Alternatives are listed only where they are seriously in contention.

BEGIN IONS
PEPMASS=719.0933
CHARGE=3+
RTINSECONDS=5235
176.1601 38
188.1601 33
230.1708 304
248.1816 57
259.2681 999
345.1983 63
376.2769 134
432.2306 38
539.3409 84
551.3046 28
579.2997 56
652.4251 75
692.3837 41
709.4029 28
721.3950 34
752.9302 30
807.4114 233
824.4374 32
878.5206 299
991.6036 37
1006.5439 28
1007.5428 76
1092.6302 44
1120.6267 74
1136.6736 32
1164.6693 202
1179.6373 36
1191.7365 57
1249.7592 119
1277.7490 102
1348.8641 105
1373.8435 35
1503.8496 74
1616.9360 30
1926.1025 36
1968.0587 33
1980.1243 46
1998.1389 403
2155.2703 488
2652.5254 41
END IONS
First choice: [TMT6plex]-DSFLDK[TMT6plex]LPELYK[TMT6plex] (secure)
PTMs: a TMT 6/10/11-plex tag on the N-terminus, a TMT 6/10/11-plex tag on K6 and a TMT 6/10/11-plex tag on K12
Monoisotopic mass: 2154.2545 Da
Bond coverage: 10 of 11
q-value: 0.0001
Protein's organism: Bacillus subtilis
Neutral mass: 2154.258 Da
Peak labels: 376.28 [y(1)] | 539.34 [y(2)] | 652.43 [y(3)] | 878.52 [y(5)] | 991.60 [y(6)] | 1348.86 [y(7)] | 345.20 [b(1)] | 432.23 [b(2)] | 579.30 [b(3)] | 692.38 [b(4)] | 807.41 [b(5)] | 1164.67 [b(6)] | 1277.75 [b(7)] | 1503.85 [b(9)] | 1616.94 [b(10)] | 551.30 [a(3)] | 1136.67 [a(6)] | 1249.76 [a(7)] | 2155.27 [precursor] | 230.17 [cleaved tag]

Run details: Sample source (organism): Bacillus subtilis PY79. Experimental condition: strain: PY79; material: mature spores; extract: high pH reversed-phase peptide fraction; fraction: 5. The proteins were cleaved with trypsin. Note that the instrument was Orbitrap Fusion.